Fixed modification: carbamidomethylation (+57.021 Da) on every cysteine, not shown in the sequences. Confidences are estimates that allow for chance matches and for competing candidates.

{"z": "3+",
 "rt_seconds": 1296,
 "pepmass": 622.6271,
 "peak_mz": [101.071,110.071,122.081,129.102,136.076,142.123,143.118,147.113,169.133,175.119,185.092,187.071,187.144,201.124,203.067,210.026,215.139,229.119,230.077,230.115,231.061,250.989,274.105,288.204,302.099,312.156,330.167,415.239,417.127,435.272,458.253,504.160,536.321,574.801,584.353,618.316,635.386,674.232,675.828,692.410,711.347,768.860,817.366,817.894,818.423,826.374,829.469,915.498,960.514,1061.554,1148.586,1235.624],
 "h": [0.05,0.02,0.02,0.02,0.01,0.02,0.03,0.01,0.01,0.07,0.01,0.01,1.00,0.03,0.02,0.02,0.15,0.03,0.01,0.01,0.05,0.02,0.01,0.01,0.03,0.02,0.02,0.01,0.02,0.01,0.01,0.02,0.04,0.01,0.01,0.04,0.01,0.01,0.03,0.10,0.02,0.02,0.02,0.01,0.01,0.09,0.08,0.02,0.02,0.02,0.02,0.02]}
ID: TIDDADSSTMHGVTFLR (confidence 99%)
Mods: none
Chemical formula: C78H124N22O29S
Theoretical neutral mass: 1864.8625 Da
Matched intensity: 85%
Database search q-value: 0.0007
Observed mass: 1864.859 Da
Order not fixed by the main ion series: T1-I2
Marked peaks:
a2+: 187.144
b2+: 215.139
y6+: 692.410
y15++: 826.374
y7+: 829.469
y1+: 175.119
internal DD: 231.061
y11++: 618.316
y4+: 536.321
internal DDA: 302.099
internal VT: 201.124
y12++: 675.828
internal ID: 229.119
internal DDAD: 417.127
y8+: 960.514
imm H: 110.071
y9+: 1061.554
y13++: 711.347
b3+: 330.167
y14++: 768.860
internal DS: 203.067
y15-H2O++: 817.366
y11+: 1235.624
b3-H2O+: 312.156
y10+: 1148.586
y3+: 435.272
y7++: 415.239
internal DA: 187.071
y5+: 635.386
y2+: 288.204
y10++: 574.801
internal ADS: 274.105

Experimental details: Sample species: Xenopus laevis. Experimental condition: material: egg extract replicating chromatin; fraction: band 09. Peptides were produced with trypsin as the protease. Source instrument: Orbitrap Fusion Lumos.